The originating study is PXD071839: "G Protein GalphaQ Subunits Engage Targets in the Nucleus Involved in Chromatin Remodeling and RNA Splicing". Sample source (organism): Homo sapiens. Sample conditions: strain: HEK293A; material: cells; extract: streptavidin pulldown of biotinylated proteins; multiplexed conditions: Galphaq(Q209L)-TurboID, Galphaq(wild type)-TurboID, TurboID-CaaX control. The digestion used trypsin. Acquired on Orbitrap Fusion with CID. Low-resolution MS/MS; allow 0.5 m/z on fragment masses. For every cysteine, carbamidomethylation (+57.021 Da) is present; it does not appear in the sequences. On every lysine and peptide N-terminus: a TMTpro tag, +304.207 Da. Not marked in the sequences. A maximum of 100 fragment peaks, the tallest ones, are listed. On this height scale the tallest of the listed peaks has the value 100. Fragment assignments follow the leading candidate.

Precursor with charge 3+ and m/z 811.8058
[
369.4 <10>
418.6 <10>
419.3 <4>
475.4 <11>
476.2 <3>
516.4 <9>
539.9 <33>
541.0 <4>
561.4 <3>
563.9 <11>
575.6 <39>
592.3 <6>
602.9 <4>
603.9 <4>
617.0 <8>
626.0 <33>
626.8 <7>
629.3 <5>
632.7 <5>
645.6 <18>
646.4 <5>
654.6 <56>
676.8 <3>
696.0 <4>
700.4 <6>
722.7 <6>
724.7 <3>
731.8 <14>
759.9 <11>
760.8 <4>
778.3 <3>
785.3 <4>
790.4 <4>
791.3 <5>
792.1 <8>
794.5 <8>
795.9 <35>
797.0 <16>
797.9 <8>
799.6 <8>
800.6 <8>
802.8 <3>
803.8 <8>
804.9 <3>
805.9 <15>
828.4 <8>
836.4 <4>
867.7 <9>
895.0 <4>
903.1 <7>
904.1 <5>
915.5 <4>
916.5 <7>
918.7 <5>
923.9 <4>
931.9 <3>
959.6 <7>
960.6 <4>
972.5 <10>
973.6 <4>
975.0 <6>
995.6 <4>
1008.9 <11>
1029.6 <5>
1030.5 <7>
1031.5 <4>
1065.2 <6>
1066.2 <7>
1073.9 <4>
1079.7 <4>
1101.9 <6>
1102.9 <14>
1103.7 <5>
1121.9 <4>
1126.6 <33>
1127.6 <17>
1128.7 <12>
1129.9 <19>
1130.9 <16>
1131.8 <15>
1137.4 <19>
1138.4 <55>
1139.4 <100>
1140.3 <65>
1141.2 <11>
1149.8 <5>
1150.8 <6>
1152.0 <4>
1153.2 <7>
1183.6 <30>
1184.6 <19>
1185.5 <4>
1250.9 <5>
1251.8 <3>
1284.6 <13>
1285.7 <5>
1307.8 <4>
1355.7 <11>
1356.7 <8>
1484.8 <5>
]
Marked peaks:
516.4 → y4+
629.3 → y5+
700.4 → y6+
828.4 → y7+
915.5 → y8+
972.5 → y9+
1029.6 → y10+
1126.6 → y11+
563.9 → y11++
1183.6 → y12+
592.3 → y12++
1284.6 → y13+
1355.7 → y14+
1484.8 → y15+
799.6 → y16++
369.4 → b1++
475.4 → b3++
539.9 → b4++
1149.8 → b5+
575.6 → b5++
1250.9 → b6+
626.0 → b6++
1307.8 → b7+
654.6 → b7++
731.8 → b9++
759.9 → b10++
803.8 → b11++
867.7 → b12++
903.1 → b13++
959.6 → b14++
805.9 → parent-H2O+++
973.6 → y9+ 13C
1127.6 → y11+ 13C
1184.6 → y12+ 13C
1251.8 → b6+ 13C
1285.7 → y13+ 13C
1356.7 → y14+ 13C
Possible sequences:
1. KVLEATGPGGSQAINNLR: 0.99
PTMs: only the fixed ones | Intensity explained: 43% | Bonds covered: 14 of 17 | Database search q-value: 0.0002 | Protein's organism: Homo sapiens | Measured neutral mass: 2432.396 Da